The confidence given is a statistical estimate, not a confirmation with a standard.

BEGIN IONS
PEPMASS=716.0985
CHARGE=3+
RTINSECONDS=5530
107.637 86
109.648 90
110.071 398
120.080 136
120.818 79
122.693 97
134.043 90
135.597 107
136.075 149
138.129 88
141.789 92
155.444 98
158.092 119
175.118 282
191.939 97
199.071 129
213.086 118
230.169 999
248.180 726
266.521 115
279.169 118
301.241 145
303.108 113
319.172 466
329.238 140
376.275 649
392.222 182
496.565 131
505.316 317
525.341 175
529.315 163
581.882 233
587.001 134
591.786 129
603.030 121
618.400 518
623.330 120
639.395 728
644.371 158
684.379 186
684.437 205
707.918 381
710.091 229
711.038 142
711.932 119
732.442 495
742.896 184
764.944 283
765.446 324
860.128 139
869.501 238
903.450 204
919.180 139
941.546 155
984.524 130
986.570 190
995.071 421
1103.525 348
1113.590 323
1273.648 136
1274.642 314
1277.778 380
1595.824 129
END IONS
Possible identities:
#1 [TMT6plex]-K[TMT6plex]LVSYLDHNLEK[TMT6plex], 0.99
Precursor error: -1.4 ppm; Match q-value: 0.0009; Source protein: Prosaposin (PSAP, A0ABI7YHN0); Position in protein: 461-472; Taxon: Felis catus; Observed mass: 2145.274 Da; Residues whose order the peaks leave open: K1-Y5
Peak annotations:
- y1+, 376.275
- y2+, 505.316
- y3+, 618.400
- y4+, 732.442
- y5+, 869.501
- y6+, 984.524
- b5++, 525.341
- b6++, 581.882
- b7+, 1277.778
- b7++, 639.395
- b8++, 707.918
- b9++, 764.944
- prec-H2O+++, 710.091
- H immonium, 110.071
- Y immonium, 136.075
- whole tag, 230.169
- b9++ iso1, 765.446
Likely also present: [TMT6plex]-VAELLGEGDSGR, charge 2, m/z 716.39; its peaks: y1+ 175.118, y3+ 319.172, b3+ 529.315, y9+ 903.450, b7+ 941.546, y11+ 1103.525, b9+ 1113.590

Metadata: Sample source (organism): Felis catus. Conditions of this sample: material: kidney cortex. Proteolysis was carried out with trypsin. The data come from Orbitrap Fusion Lumos.